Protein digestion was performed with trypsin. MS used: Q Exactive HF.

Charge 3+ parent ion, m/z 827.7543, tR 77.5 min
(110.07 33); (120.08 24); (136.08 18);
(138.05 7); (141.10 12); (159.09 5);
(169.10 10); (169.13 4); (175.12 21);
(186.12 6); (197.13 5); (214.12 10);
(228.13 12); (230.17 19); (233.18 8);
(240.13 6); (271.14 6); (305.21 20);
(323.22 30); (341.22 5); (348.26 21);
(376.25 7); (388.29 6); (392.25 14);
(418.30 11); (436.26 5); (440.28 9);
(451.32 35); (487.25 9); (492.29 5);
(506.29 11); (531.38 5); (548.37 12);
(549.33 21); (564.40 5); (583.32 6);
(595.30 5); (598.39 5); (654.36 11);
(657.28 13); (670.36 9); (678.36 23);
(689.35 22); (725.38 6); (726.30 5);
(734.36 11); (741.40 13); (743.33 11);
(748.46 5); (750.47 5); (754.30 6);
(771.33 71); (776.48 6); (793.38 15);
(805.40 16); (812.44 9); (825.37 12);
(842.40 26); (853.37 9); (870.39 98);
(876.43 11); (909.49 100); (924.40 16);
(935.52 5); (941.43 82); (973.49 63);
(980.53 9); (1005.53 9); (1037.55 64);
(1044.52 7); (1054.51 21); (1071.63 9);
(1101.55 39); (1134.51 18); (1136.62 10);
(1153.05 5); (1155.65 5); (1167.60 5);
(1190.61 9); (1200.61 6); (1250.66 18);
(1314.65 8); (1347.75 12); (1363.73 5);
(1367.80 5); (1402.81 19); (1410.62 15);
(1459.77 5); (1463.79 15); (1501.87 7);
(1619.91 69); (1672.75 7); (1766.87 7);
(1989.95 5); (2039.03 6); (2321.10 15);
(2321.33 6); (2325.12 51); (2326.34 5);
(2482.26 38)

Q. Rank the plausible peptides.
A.
1. [TMTpro]-SNC[Trioxidation]NVAIINVGAPAAGM[Oxidation]NAAVR (prob. 90%)

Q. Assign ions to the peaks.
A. 175.12 = y1+ | 228.13 = int VGA | 240.13 = int APA | 271.14 = int NVG | 305.21 = intact tag | 341.22 = int IIN | 392.25 = b1+ | 440.28 = int IINV | 487.25 = y10++ | 506.29 = b2+ | 657.28 = b3+ | 670.36 = y7-CH4SO+ | 734.36 = y7+ | 741.40 = y8-CH4SO+ | 743.33 = a4+ | 754.30 = b4-NH3+ | 771.33 = b4+ | 805.40 = y8+ | 812.44 = y9-CH4SO+ | 842.40 = a5+ | 853.37 = b5-NH3+ | 870.39 = b5+ | 876.43 = y9+ | 909.49 = y10-CH4SO+ | 924.40 = b6-NH3+ | 941.43 = b6+ | 973.49 = y10+ | 980.53 = y11-CH4SO+ | 1037.55 = y12-CH4SO+ | 1044.52 = y11+ | 1054.51 = b7+ | 1101.55 = y12+ | 1136.62 = y13-CH4SO+ | 1167.60 = b8+ | 1200.61 = y13+ | 1250.66 = y14-CH4SO+ | 1314.65 = y14+

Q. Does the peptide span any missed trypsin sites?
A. No, none.

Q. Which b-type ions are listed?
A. b1, b2, b3, b4, b5, b6, b7 and b8.

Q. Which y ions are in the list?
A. y1, y7, y8, y9, y10, y11, y12, y13 and y14.

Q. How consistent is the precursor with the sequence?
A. Taking 827.7552 as the calculated m/z, the error equals -1.0 ppm.